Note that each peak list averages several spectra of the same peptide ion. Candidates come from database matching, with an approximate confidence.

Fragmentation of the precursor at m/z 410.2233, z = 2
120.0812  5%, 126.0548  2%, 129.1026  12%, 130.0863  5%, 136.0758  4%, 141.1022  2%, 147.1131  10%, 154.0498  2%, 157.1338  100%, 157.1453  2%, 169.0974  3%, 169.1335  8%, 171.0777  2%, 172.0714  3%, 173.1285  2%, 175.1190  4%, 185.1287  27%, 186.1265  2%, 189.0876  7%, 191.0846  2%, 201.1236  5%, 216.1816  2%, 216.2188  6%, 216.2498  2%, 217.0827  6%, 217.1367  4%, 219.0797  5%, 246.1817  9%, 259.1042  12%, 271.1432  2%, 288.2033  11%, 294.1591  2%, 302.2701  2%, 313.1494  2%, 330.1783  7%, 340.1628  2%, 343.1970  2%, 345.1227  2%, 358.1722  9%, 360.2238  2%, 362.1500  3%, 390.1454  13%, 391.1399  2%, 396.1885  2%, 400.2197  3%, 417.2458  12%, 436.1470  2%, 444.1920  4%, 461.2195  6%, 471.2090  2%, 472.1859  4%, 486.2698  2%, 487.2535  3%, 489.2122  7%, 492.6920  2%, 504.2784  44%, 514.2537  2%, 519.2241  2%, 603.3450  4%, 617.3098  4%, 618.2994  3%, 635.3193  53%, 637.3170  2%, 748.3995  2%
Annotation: 157.1338 a2+, 635.3193 y6+, 504.2784 y5+, 185.1287 b2+, 390.1454 MSGN internal, 129.1026 y1-H2O+, 259.1042 SGN internal, 417.2458 y4+, 147.1131 y1+, 358.1722 SGNV internal, 246.1817 y2+, 219.0797 MS internal, 130.0863 y1-NH3+, 617.3098 y6-H2O+, 487.2535 y5-NH3+, 172.0714 GN internal, 400.2197 y4-NH3+, 191.0846 MS-CO internal, 360.2238 y3+, 343.1970 y3-NH3+, 271.1432 GNV internal, 486.2698 y5-H2O+, 748.3995 y7+
Possible identities: {"ALMSGNVK": 0.99}
Formula: C34H62N10O11S
Theoretical neutral mass: 818.4320 Da
Intensity explained: 70%
Order taken from the database: none

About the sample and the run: Biological source: Escherichia coli. Fragmented by HCD.